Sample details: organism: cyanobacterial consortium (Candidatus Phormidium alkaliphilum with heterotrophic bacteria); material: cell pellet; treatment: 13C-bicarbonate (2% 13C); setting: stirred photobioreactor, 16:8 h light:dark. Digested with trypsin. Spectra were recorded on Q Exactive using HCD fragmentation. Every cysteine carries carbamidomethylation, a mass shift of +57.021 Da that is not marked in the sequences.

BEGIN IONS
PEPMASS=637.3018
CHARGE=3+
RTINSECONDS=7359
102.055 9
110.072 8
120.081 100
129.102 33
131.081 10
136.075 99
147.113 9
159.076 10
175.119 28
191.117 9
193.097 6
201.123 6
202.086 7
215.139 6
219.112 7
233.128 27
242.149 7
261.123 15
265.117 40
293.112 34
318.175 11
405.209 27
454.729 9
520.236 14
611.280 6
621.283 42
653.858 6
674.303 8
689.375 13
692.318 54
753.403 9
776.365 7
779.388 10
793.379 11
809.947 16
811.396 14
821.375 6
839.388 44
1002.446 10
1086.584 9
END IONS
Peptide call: FDKGYISPYFATDTER
Conf.: confident, 99%
Lower-ranked matches: none close
Modifications: none; Chemical formula: C88H124N20O28; Cleavages seen: 9 of 15; Observed mass: 1908.884 Da; Order taken from the database: F1-Y5, I6-S7, T14-E15
Fragment annotation: 102.055 Imm-E, 120.081 Imm-F, 136.075 Imm-Y, 175.119 y1, 191.117 int(FA-CO), 201.123 int(IS), 219.112 int(FA), 233.128 int(PY-CO), 261.123 int(PY), 405.209 y3, 454.729 b8^2, 520.236 y4, 611.280 b5, 621.283 y5, 674.303 y6-H2O, 692.318 y6, 793.379 b7-H2O, 811.396 b7, 821.375 y7-H2O, 839.388 y7, 1002.446 y8